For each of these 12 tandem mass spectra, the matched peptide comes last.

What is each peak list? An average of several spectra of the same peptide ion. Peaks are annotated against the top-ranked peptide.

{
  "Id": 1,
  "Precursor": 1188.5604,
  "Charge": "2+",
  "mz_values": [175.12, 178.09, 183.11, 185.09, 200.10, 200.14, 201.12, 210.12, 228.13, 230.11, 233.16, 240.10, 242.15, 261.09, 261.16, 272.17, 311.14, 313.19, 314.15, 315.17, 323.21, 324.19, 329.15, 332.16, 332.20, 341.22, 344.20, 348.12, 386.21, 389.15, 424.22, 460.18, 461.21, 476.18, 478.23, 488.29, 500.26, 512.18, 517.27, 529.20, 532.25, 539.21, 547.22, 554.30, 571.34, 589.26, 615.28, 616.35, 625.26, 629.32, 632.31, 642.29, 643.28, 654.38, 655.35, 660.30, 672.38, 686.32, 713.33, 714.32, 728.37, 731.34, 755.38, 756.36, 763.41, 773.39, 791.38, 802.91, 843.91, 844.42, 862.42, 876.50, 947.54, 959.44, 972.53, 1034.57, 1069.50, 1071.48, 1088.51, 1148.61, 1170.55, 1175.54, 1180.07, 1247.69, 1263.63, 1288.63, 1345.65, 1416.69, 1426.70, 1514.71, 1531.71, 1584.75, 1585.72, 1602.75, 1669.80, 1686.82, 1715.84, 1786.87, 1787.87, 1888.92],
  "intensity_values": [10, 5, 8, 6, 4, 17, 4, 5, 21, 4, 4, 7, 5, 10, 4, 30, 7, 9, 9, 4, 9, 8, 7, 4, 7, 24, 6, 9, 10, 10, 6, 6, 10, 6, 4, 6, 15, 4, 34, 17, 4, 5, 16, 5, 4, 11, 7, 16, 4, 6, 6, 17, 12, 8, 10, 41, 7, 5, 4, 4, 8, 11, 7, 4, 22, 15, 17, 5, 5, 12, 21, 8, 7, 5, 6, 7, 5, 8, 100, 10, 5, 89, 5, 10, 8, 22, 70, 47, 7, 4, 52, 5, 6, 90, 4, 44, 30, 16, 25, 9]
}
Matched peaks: 175.12 is y1 +R | 272.17 is y2 +P | 386.21 is y3 +N | 500.26 is y4 +N | 791.38 is y6 +YQ | 862.42 is y7 +A | 1175.54 is y10 +SPE | 1345.65 is y12 +GL | 1416.69 is y13 +A | 1531.71 is y14 +D | 1602.75 is y15 +A | 1715.84 is y16 +I | 1786.87 is y17 +A | 201.12 is b2 +LS | 332.16 is b3 +M | 461.21 is b4 +E | 1514.71 is b15 | 1584.75 is y15-H2O | 183.11 is b2-H2O | 314.15 is b3-H2O | 643.28 is b6-H2O | 756.36 is b7-H2O | 185.09 is internal-SP | 242.15 is internal-AGL | 261.09 is internal-ME | 348.12 is internal-SME | 589.26 is internal-PEAYQ | 1787.87 is y17 isotope
Sequence: LSMEQ[+0.9840]AIADAGLSPEAYQNNPR, probability 99%
Residues whose order the peaks leave open: L1-S2, G11-L12, S13-E15, Y17-Q18

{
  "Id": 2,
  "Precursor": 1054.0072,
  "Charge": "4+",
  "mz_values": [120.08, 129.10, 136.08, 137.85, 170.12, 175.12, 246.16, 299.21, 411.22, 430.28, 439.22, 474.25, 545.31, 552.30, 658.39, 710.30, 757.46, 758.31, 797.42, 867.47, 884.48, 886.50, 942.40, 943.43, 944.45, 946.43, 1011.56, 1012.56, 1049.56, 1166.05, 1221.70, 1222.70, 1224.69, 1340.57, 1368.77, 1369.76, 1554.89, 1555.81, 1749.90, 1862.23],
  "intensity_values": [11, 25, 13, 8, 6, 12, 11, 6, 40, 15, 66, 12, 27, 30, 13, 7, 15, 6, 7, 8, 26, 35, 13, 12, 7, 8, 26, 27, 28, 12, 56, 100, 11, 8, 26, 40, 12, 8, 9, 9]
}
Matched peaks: 175.12 is y1 +R | 246.16 is y2 +A | 430.28 is y4 +AI | 545.31 is y5 +D | 658.39 is y6 +L | 757.46 is y7 +V | 886.50 is y8 +E | 1049.56 is y9 +Y | 1166.05 is b20^2+ | 120.08 is imm(F) | 136.08 is imm(Y)
Sequence: LRDPEN[+0.9840]GC[+57.0215]PWDKEQTFATIAPYTLEETYEVLDAIAR, probability 90%
Residues whose order the peaks leave open: L1-A20, P21-T27, A33-I34

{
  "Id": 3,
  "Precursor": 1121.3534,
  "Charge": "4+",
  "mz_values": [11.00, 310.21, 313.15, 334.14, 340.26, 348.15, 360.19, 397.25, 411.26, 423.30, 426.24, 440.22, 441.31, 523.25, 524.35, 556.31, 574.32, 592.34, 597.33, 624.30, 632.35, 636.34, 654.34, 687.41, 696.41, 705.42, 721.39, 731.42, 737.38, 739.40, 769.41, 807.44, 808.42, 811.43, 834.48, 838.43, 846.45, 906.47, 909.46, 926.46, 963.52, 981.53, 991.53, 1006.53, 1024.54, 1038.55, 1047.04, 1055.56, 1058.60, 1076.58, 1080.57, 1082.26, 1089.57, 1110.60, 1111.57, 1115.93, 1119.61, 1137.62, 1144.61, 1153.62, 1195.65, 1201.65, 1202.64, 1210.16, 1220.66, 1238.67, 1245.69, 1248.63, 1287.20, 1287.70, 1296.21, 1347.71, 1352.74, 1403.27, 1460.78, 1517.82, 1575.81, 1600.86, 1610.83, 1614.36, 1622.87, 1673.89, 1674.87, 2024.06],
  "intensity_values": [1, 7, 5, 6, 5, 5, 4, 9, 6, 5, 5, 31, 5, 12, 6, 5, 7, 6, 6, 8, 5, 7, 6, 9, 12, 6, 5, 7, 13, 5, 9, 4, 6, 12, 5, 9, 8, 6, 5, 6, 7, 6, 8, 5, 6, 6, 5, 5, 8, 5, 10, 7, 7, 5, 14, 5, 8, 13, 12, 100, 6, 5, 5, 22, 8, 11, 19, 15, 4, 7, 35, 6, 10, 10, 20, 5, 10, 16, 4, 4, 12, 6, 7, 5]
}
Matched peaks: 397.25 is y3 +LHK | 597.33 is y5 +AE | 696.41 is y6 +V | 811.43 is y7 +D | 926.46 is y8 +D | 1111.57 is y10 +GK | 1248.63 is y11 +H | 1347.71 is y12 +V | 1460.78 is y13 +L | 1575.81 is y14 +D | 1674.87 is y15 +V | 906.47 is y16^2+ +H | 991.53 is y18^2+ +GL | 1055.56 is y19^2+ +Q | 1153.62 is y21^2+ +PV | 769.41 is y21^3+ | 1210.16 is y22^2+ +L | 1245.69 is y23^2+ +A | 1296.21 is y24^2+ +T | 1352.74 is y25^2+ +I | 1403.27 is y26^2+ +T | 1622.87 is y30^2+ | 1082.26 is y30^3+ | 1115.93 is y31^3+ +T | 340.26 is b3 +LLL | 441.31 is b4 +T | 705.42 is b6 +TY | 981.53 is b8 +FE | 1038.55 is b9 +G | 1137.62 is b10 +V | 1238.67 is b11 +T | 1047.04 is y19-NH3^2+ | 1144.61 is y21-H2O^2+ | 1201.65 is y22-NH3^2+ | 1287.20 is y24-H2O^2+ | 1287.70 is y24-NH3^2+ | 1614.36 is y30-NH3^2+ | 423.30 is b4-H2O | 524.35 is b5-H2O | 687.41 is b6-H2O | 834.48 is b7-H2O | 963.52 is b8-H2O | 1119.61 is b10-H2O | 1220.66 is b11-H2O | 310.21 is internal-LPV | 313.15 is internal-TPN | 334.14 is internal-FEG | 426.24 is internal-TPNL | 440.22 is internal-PNLD | 632.35 is internal-PVQGLH | 654.34 is internal-PNLDTI
Sequence: LLLTTYFEGVTPNLDTITALPVQGLHVDLVHGKDDVAELHK, probability 99%
Residues whose order the peaks leave open: T5-Y6, F7-E8, P12-D15, P21-V22, G24-L25, G32-K33, A37-E38, L39-K41

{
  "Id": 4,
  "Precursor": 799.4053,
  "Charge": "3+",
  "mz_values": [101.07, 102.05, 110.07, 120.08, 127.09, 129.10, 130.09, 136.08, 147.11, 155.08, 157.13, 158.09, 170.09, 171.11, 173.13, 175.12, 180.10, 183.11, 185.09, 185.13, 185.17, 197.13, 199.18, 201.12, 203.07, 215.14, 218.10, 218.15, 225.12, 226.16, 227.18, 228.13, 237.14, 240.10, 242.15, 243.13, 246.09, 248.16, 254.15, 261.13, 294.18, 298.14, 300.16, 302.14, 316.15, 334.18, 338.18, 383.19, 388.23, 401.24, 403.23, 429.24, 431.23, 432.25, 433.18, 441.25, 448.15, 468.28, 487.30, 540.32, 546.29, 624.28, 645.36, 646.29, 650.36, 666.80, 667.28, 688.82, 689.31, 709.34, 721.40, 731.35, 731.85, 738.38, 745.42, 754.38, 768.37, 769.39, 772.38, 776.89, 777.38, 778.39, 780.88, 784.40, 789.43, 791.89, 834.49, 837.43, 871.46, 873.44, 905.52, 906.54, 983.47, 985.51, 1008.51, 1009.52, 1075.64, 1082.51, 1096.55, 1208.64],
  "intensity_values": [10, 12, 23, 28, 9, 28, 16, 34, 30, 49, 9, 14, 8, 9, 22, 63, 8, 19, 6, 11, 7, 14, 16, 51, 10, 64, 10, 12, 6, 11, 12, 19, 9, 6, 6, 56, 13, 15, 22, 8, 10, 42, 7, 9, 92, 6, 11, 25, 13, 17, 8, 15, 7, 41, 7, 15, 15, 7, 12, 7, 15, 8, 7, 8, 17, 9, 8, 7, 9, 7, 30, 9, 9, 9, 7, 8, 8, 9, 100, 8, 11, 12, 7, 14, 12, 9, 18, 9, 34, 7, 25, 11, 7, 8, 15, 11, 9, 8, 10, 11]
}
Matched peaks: 147.11 is y1 +K | 248.16 is y2 +T | 432.25 is y4 +PS | 546.29 is y5 +N | 772.38 is y7 +PE | 871.46 is y8 +V | 1008.51 is y9 +H | 1208.64 is y11 +SL | 201.12 is b2 +LS | 316.15 is b3 +D | 429.24 is b4 +L | 129.10 is y1-H2O | 130.09 is y1-NH3 | 754.38 is y7-H2O | 183.11 is b2-H2O | 298.14 is b3-H2O | 173.13 is a2 | 401.24 is a4 | 302.14 is internal-SDV | 338.18 is internal-SLH | 433.18 is internal-MSDV | 102.05 is imm(E) | 110.07 is imm(H) | 1009.52 is y9 isotope
Sequence: LSDLLN[+0.9840]MSDVVSLHVPENPSTK, probability 99%
Residues whose order the peaks leave open: L1-S2, L5-V11, S12-L13, P16-E17, P19-S20

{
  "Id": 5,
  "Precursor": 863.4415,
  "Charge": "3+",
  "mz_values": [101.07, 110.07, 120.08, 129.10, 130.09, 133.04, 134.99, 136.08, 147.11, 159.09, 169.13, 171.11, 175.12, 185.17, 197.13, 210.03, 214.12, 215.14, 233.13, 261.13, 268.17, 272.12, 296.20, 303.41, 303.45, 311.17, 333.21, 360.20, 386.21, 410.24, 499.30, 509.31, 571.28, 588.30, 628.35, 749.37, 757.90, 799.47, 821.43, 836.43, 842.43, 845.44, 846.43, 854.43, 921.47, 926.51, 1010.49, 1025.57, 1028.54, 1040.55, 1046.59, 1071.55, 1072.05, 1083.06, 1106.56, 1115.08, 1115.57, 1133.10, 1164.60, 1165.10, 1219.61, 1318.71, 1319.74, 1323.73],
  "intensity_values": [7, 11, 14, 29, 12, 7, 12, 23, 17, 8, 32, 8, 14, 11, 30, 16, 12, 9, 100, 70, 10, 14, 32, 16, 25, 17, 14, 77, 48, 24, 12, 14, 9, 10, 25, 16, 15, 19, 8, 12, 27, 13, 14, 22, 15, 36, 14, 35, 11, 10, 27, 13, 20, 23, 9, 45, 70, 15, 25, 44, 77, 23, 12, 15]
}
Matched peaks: 147.11 is y1 +K | 333.21 is y3 +SV | 1046.59 is y9 | 921.47 is y16^2+ | 1071.55 is y19^2+ +SNV | 1115.08 is y20^2+ +S | 1164.60 is y21^2+ +V | 261.13 is b2 +M[+15.9949]L | 360.20 is b3 +V | 129.10 is y1-H2O | 130.09 is y1-NH3 | 215.14 is y4-NH3^2+ | 1083.06 is y20-CH4SO^2+ | 1106.56 is y20-NH3^2+ | 197.13 is b2-CH4SO | 296.20 is b3-CH4SO | 233.13 is a2 | 101.07 is imm(Q) | 120.08 is imm(F) | 1072.05 is y19^2+ isotope | 1115.57 is y20^2+ isotope | 1165.10 is y21^2+ isotope
Sequence: M[+15.9949]LVSSNVTM[+15.9949]QFGSKPLFENISVK, probability 90%
Residues whose order the peaks leave open: M1-L2, S5-V7, T8-K14, P15-I20, S21-V22

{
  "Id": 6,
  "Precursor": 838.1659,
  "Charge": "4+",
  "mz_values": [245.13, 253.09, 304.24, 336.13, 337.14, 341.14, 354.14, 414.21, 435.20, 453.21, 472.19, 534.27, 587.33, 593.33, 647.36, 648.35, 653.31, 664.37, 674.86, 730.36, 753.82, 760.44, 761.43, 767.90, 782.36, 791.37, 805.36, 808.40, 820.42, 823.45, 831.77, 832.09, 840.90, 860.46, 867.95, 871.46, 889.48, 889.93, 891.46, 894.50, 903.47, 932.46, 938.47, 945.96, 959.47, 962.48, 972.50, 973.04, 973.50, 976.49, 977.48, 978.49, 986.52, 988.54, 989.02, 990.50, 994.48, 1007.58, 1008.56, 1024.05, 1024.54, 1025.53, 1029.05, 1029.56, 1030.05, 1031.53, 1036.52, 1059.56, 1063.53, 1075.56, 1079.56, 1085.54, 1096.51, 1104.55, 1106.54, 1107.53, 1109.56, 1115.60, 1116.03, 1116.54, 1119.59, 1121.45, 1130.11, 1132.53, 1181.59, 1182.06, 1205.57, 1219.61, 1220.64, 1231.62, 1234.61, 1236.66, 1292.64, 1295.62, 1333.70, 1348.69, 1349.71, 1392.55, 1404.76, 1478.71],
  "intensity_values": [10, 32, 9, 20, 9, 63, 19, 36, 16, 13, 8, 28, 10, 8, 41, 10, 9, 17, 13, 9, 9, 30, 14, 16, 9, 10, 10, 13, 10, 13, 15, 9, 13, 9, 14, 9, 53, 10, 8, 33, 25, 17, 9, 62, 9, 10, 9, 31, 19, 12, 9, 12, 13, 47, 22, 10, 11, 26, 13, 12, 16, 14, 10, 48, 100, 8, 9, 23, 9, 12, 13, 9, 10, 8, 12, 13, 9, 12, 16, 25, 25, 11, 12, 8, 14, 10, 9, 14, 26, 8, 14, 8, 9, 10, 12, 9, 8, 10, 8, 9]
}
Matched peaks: 534.27 is y4 | 647.36 is y5 +I | 760.44 is y6 +L | 889.48 is y7 +E | 988.54 is y8 +V | 1119.59 is y9 +M | 1234.61 is y10 +D | 730.36 is y12^2+ +PQ | 414.21 is b3 +LYH | 805.36 is b13^2+ | 840.90 is b14^2+ +A | 945.96 is b16^2+ +PI | 994.48 is b17^2+ +P | 1116.03 is b19^2+ +QD | 1181.59 is b20^2+ +M | 1295.62 is b22^2+ +VE | 871.46 is y7-H2O | 1107.53 is b19-NH3^2+ | 341.14 is internal-PQD | 472.19 is internal-PQDM | 648.35 is y5 isotope | 761.43 is y6 isotope | 1116.54 is b19^2+ isotope
Sequence: LYHPISGIEM[+15.9949]EWHAPIPQDMVELIEVMR, probability 90%
Residues whose order the peaks leave open: L1-H3, P4-H13, P15-I16, E25-R28

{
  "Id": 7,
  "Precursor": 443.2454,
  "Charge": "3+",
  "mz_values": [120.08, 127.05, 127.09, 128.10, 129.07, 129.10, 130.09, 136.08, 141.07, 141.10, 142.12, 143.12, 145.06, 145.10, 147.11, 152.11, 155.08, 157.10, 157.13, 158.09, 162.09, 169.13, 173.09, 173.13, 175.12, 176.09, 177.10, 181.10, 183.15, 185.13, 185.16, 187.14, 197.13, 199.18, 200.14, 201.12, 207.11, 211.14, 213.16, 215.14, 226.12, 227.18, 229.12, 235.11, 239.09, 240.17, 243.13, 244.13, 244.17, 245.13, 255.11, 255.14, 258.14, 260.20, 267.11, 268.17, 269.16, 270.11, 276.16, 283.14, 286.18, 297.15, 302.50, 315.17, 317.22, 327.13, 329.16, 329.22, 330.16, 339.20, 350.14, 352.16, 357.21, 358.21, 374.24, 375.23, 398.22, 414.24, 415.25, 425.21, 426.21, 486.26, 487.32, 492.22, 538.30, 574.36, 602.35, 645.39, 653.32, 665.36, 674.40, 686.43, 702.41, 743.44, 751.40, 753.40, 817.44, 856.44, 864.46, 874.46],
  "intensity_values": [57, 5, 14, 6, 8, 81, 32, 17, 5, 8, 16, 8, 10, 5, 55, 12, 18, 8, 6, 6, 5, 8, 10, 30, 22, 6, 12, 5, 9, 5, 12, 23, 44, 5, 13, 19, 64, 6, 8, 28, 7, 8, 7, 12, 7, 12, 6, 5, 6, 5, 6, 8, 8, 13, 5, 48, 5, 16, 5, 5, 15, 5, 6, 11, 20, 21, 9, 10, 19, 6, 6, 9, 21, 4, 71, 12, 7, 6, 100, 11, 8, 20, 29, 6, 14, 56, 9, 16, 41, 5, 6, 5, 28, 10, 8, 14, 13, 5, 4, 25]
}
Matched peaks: 147.11 is y1 +K | 260.20 is y2 +L | 317.22 is y3 +G | 374.24 is y4 +G | 487.32 is y5 +I | 244.17 is y5^2+ | 574.36 is y6 +S | 645.39 is y7 +A | 702.41 is y8 +G | 817.44 is y9 +N[+0.9840] | 874.46 is y10 +G | 486.26 is y11^2+ +P | 215.14 is b2 +LT | 286.18 is b3 +A | 357.21 is b4 +A | 129.10 is y1-H2O | 130.09 is y1-NH3 | 197.13 is b2-H2O | 268.17 is b3-H2O | 339.20 is b4-H2O | 187.14 is a2 | 329.22 is a4 | 226.12 is internal-APG | 244.13 is internal-TAA | 258.14 is internal-SIG | 270.11 is internal-PGN[+0.9840] | 297.15 is internal-AAPG | 315.17 is internal-SIGG | 327.13 is internal-PGN[+0.9840]G | 358.21 is b4 isotope
Sequence: LTAAPGN[+0.9840]GASIGGLK, probability 99%
Residues whose order the peaks leave open: L1-T2

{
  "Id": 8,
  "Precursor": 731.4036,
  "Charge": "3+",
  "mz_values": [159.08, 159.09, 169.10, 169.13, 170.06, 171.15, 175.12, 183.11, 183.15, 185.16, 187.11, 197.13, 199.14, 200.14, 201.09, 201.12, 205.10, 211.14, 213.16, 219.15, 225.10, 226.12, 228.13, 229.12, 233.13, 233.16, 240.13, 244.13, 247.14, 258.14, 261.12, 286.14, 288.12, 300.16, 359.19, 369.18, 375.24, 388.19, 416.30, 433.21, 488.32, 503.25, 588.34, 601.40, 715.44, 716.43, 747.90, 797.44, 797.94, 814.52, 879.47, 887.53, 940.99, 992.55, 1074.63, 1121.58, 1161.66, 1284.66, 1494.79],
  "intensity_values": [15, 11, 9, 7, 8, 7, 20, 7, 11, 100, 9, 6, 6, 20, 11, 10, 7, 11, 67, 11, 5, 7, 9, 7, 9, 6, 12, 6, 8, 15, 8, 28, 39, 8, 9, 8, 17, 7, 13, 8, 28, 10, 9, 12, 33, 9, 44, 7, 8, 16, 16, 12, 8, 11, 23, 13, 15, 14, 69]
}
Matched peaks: 416.30 is y3 +RLK | 588.34 is y5 +GD | 879.47 is y7 +YQ | 992.55 is y8 +I | 1284.66 is y10 +YE | 1494.79 is y12 +PL | 747.90 is y12^2+ | 797.44 is y13^2+ +V | 940.99 is y16^2+ +SAE | 213.16 is b2 +LV | 200.14 is y3-NH3^2+ | 185.16 is a2 | 159.08 is internal-SA | 169.10 is internal-VS-H2O | 169.13 is internal-VP-CO | 171.15 is internal-VV-CO | 183.15 is internal-PL-CO | 187.11 is internal-VS | 197.13 is internal-VP | 199.14 is internal-VV | 201.09 is internal-AE | 201.12 is internal-EV-CO | 211.14 is internal-PL | 229.12 is internal-EV | 240.13 is internal-VSA-H2O | 258.14 is internal-VSA | 288.12 is internal-SAE | 300.16 is internal-AEV | 503.25 is internal-PLYE | 797.94 is y13^2+ isotope
Sequence: LVVSAEVPLYEIYQGDRLK, probability 99%
Residues whose order the peaks leave open: L1-V2, S4-E6, P8-L9, Y10-E11, Y13-Q14, G15-D16, R17-K19

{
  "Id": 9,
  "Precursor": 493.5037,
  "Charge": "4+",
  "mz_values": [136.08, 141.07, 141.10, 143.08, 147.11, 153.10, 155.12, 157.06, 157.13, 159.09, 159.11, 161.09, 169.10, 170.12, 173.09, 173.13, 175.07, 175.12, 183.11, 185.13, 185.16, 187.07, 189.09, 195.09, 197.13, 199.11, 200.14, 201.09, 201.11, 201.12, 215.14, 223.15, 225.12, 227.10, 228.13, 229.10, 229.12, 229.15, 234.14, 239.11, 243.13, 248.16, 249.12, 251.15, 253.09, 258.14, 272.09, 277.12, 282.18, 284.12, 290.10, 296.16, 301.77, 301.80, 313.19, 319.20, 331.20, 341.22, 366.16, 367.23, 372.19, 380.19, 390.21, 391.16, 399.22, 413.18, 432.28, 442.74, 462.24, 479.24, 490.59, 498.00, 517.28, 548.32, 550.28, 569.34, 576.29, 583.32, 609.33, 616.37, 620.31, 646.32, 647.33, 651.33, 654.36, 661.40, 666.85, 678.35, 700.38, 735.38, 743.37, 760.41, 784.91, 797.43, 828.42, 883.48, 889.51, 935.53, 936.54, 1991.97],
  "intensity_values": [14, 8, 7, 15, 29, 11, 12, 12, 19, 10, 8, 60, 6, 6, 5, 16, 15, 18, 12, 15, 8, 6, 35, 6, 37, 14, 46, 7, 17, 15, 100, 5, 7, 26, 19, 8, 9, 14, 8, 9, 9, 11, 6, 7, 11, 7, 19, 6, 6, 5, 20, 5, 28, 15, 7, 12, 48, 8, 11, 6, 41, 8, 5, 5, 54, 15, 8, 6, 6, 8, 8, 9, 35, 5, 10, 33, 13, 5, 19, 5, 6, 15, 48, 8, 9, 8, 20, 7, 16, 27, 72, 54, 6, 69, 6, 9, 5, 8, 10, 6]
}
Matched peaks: 229.15 is y2 +PL | 548.32 is y4 +YR | 661.40 is y5 +I | 889.51 is y7 +VE | 609.33 is y10^2+ +GDR | 666.85 is y11^2+ +D | 735.38 is y12^2+ +H | 490.59 is y12^3+ | 784.91 is y13^2+ +V | 828.42 is y14^2+ +S | 201.12 is b2 +LS | 183.11 is b2-H2O | 173.13 is a2 | 136.08 is imm(Y)
Sequence: LSDSVHDGDRVEIYRPL, probability 90%
Residues whose order the peaks leave open: L1-S2, G8-R10, V11-E12, Y14-R15, P16-L17

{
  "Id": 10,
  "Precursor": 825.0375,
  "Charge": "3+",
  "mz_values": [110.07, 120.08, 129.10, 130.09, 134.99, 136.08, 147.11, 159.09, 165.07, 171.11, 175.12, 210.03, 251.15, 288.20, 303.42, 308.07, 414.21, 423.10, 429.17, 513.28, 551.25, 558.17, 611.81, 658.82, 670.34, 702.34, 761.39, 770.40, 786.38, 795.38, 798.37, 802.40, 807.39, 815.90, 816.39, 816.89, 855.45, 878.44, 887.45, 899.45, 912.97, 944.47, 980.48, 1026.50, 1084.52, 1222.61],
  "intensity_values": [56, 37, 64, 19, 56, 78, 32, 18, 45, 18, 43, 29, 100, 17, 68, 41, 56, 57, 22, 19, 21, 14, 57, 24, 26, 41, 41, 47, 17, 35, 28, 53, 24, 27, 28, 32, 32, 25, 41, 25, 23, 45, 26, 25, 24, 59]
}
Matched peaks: 175.12 is y1 +R | 288.20 is y2 +L | 658.82 is y11^2+ | 702.34 is y12^2+ +S | 802.40 is y14^2+ +SI | 887.45 is y16^2+ +GL | 944.47 is y17^2+ +N | 308.07 is b2 +M[+15.9949]C[+57.0215] | 423.10 is b3 +D | 670.34 is y12-CH4SO^2+ | 770.40 is y14-CH4SO^2+ | 855.45 is y16-CH4SO^2+ | 878.44 is y16-H2O^2+ | 110.07 is imm(H) | 136.08 is imm(Y)
Sequence: M[+15.9949]C[+57.0215]DYNGLSISGLM[+15.9949]M[+15.9949]HNELALR, probability 90%
Residues whose order the peaks leave open: M1-C2, G6-L7, S8-I9, G11-A19

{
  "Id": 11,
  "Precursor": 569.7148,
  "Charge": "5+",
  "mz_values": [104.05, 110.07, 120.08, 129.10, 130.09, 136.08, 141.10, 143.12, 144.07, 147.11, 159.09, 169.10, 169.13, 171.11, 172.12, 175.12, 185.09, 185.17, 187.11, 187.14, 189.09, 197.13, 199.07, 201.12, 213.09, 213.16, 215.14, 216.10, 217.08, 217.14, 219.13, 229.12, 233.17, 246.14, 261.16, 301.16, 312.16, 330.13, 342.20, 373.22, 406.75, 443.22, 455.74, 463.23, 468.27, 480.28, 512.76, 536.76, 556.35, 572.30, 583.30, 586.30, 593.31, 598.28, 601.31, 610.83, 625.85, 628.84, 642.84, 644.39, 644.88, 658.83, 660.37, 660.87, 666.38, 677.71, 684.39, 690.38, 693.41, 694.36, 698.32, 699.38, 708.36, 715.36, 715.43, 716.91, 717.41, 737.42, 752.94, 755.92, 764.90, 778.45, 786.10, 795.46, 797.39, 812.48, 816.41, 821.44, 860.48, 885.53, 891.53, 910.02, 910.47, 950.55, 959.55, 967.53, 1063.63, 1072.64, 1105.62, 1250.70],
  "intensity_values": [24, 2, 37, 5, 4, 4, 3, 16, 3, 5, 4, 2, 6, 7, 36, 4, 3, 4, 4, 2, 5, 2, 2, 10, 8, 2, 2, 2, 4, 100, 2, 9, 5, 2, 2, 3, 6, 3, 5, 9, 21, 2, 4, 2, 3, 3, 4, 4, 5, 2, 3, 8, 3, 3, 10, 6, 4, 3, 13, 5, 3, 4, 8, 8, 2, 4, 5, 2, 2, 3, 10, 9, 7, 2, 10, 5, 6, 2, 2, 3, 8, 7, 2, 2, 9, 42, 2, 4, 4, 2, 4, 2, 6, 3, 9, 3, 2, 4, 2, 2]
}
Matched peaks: 147.11 is y1 +K | 644.39 is y5 | 715.43 is y6 +A | 812.48 is y7 +P | 406.75 is y7^2+ | 959.55 is y8 +F | 480.28 is y8^2+ | 1072.64 is y9 +L | 885.53 is y15^2+ | 786.10 is y20^3+ | 129.10 is y1-H2O | 130.09 is y1-NH3 | 795.46 is y7-NH3 | 217.14 is a2 | 141.10 is internal-PA-CO | 169.10 is internal-PA | 185.17 is internal-VI-CO | 187.14 is internal-TI-CO | 197.13 is internal-TI-H2O | 213.16 is internal-VI | 215.14 is internal-TI | 216.10 is internal-TN | 233.17 is internal-LF-CO | 261.16 is internal-LF | 666.38 is internal-PAMRPL | 104.05 is imm(M) | 110.07 is imm(H) | 120.08 is imm(F)
Sequence: MIMLFTNSHTIRDVILFPAMRPLK, probability 90%
Residues whose order the peaks leave open: M1-L4, F5-H9, T10-I15, M20-L23

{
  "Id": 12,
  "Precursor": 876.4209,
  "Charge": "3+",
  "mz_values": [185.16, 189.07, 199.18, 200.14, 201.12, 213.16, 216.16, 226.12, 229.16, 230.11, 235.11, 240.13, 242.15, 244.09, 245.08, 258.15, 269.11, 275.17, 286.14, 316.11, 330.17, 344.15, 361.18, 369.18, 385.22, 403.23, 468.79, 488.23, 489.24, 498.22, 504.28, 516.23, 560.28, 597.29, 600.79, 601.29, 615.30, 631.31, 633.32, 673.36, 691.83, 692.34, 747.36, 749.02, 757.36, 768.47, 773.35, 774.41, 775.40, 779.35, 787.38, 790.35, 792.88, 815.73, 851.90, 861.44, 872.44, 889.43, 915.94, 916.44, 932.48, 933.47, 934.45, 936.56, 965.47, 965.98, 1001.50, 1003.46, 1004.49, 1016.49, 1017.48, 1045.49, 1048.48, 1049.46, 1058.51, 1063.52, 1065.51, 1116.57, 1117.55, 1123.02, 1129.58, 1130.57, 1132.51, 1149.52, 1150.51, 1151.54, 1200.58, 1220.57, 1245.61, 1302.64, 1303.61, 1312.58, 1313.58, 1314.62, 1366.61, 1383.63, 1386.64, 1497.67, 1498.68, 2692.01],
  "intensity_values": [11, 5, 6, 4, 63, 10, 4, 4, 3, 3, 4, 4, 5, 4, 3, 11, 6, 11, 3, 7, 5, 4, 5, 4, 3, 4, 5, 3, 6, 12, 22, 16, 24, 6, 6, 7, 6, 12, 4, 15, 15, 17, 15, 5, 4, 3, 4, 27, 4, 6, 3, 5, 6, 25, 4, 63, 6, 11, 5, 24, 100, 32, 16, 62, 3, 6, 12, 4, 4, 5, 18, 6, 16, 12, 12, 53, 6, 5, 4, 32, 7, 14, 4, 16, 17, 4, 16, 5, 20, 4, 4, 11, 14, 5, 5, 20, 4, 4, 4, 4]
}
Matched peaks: 275.17 is y2 +QK | 403.23 is y3 +Q | 504.28 is y4 +T | 633.32 is y5 +E | 747.36 is y6 +N | 1048.48 is y8 +DW | 1149.52 is y9 +T | 1312.58 is y10 +Y | 1383.63 is y11 +A | 189.07 is b2 +MG | 258.15 is y2-NH3 | 385.22 is y3-H2O | 615.30 is y5-H2O | 916.44 is y7-NH3 | 516.23 is y8-NH3^2+ | 1132.51 is y9-NH3 | 1366.61 is y11-NH3 | 773.35 is b7-H2O | 1150.51 is y9 isotope | 1313.58 is y10 isotope
Sequence: MGM[+15.9949]DLNLVQLIAYTDWNETQQK, probability 95%
Residues whose order the peaks leave open: M1-G2, M3-I11, D15-W16, Q21-K22

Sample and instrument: Species sampled: Escherichia coli. MS2 fragmentation method: HCD.